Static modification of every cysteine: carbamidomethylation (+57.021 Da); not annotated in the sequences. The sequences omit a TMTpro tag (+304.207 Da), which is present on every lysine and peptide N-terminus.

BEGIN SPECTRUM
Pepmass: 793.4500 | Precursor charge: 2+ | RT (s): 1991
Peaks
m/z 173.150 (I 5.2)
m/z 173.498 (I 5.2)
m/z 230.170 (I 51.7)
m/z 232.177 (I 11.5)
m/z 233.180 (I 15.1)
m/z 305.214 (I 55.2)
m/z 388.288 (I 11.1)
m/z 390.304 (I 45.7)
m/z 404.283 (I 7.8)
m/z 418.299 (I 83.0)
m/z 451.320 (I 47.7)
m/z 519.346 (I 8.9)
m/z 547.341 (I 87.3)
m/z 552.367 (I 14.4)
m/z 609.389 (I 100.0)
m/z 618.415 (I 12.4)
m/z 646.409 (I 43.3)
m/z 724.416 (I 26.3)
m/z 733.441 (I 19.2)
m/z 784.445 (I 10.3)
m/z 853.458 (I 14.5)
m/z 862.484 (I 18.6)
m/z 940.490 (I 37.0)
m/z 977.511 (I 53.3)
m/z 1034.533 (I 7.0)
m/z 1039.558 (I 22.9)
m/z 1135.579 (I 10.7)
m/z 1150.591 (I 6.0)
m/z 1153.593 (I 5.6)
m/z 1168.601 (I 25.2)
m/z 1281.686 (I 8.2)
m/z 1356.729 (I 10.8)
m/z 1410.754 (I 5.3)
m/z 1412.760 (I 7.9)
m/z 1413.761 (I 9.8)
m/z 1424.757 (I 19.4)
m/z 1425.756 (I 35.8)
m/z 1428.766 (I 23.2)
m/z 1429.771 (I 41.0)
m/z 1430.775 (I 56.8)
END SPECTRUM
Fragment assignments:
  451.320 y1+
  552.367 y2+
  609.389 y3+
  724.416 y4+
  853.458 y5+
  940.490 y6+
  1039.558 y7+
  1168.601 y8+
  418.299 b1+
  547.341 b2+
  646.409 b3+
  733.441 b4+
  862.484 b5+
  977.511 b6+
  1034.533 b7+
  1135.579 b8+
  1150.591 y8-H2O+
  390.304 a1+
  519.346 a2+
  618.415 a3+
  784.445 prec-H2O++
  305.214 whole tag
Hits:
- IEVSEDGTK | very strong
Modifications: only the fixed ones
Calculated monoisotopic mass: 1584.8856 Da
Precursor mass error: -0.1 ppm
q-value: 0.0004

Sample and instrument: Source organism: Rattus norvegicus. Digestion of the proteins employed trypsin. Spectra were acquired by HCD fragmentation; the instrument was Orbitrap Fusion.